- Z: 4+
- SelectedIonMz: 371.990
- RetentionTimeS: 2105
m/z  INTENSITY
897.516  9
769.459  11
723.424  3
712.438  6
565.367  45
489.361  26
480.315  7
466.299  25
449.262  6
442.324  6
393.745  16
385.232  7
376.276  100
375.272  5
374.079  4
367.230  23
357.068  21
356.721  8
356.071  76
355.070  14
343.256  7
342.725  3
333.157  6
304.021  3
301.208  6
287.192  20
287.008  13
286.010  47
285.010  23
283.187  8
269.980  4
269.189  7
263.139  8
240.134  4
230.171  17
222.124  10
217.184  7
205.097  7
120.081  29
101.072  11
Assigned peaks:
* 101.072 = imm Q
* 120.081 = imm F
* 205.097 = internal FG
* 230.171 = tag ion
* 283.187 = b3 2+
* 333.157 = internal FGQ
* 356.721 = b4 2+
* 367.230 = b1
* 376.276 = y1
* 385.232 = b5 2+
* 449.262 = b6 2+
* 466.299 = b2
* 489.361 = y2
* 565.367 = b3
* 712.438 = b4
* 769.459 = b5
* 897.516 = b6
Potential peptides:
  (tmt)-HVVFGQVIK(tmt)	very high
PTMs: a TMT 6/10/11-plex tag on the N-terminus and a TMT 6/10/11-plex tag on K9 | Calculated mass: 1483.9281 Da | Stretches of unproven order: none

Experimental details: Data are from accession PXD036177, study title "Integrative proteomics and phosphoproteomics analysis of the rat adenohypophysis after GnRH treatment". Sample: Rattus norvegicus. Sample conditions: material: adenohypophysis; multiplexed conditions: negative control and GnRH (gonadorelin) treated. Digest: trypsin. Peptides were fragmented with HCD and the spectra were recorded on Q Exactive HF.